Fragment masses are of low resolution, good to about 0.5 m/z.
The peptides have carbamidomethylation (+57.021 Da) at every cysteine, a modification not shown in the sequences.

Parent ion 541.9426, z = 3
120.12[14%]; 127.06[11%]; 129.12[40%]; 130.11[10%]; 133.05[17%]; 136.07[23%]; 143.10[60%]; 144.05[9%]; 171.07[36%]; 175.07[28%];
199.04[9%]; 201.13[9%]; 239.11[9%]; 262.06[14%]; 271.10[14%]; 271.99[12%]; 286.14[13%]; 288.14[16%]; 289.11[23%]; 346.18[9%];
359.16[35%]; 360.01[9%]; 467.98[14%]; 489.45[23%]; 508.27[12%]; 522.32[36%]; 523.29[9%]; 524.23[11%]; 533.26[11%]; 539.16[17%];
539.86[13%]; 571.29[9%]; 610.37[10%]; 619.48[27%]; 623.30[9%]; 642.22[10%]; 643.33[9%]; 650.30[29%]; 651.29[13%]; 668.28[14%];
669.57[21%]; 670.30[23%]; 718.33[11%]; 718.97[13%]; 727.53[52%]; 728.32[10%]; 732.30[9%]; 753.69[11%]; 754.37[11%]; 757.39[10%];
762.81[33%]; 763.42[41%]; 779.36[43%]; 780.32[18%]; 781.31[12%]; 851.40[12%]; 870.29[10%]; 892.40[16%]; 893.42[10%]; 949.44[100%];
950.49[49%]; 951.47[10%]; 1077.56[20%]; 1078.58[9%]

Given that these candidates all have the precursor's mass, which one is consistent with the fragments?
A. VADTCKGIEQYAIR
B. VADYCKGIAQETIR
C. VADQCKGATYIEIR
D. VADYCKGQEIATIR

Answer: A
Series b and y, matched ions: 18 for A, 10 for B, 7 for C and 8 for D.

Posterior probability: 99%
Explained peaks:
* 136.07 = imm. Y
* 143.10 = a_2
* 171.07 = b_2
* 175.07 = y_1
* 271.10 = y_2-NH3
* 286.14 = b_3
* 288.14 = y_2
* 359.16 = y_3
* 360.01 = y_3 iso1
* 522.32 = y_4
* 523.29 = y_4 iso1
* 539.16 = y_9++
* 619.48 = y_10++
* 650.30 = y_5
* 651.29 = y_5 iso1
* 670.30 = y_11++
* 727.53 = y_12++
* 732.30 = b_7
* 762.81 = y_13++
* 779.36 = y_6
* 780.32 = y_6 iso1
* 892.40 = y_7
* 893.42 = y_7 iso1
* 949.44 = y_8
* 950.49 = y_8 iso1
* 1077.56 = y_9
* 1078.58 = y_9 iso1